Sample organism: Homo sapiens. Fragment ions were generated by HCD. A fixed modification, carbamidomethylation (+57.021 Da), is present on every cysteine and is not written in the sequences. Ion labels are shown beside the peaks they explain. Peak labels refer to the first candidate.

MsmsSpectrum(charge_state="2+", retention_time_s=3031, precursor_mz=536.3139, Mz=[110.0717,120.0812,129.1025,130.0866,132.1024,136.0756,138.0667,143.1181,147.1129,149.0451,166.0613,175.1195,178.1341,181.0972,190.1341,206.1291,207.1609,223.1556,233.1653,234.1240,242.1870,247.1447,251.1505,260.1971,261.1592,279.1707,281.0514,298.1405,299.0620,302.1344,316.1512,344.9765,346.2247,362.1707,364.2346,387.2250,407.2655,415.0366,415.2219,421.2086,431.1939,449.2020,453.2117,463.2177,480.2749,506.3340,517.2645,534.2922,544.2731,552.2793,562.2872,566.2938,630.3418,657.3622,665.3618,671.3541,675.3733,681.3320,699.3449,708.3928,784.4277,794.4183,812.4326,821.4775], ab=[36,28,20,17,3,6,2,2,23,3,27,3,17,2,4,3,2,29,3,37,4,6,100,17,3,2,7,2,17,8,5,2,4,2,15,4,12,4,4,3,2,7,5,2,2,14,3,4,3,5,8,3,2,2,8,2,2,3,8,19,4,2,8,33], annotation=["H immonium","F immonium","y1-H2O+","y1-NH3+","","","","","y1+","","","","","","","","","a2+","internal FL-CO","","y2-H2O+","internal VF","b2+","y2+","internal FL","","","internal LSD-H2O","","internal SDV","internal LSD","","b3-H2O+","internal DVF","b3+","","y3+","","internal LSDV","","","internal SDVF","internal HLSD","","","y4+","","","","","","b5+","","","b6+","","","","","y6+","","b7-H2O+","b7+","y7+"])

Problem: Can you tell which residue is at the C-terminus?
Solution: The residue is lysine (K).

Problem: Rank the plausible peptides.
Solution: LHLSDVFLK (confidence 0.99)

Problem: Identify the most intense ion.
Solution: The ion b2+ accounts for m/z 251.1505: the first 2 residues (LH), charge 1+.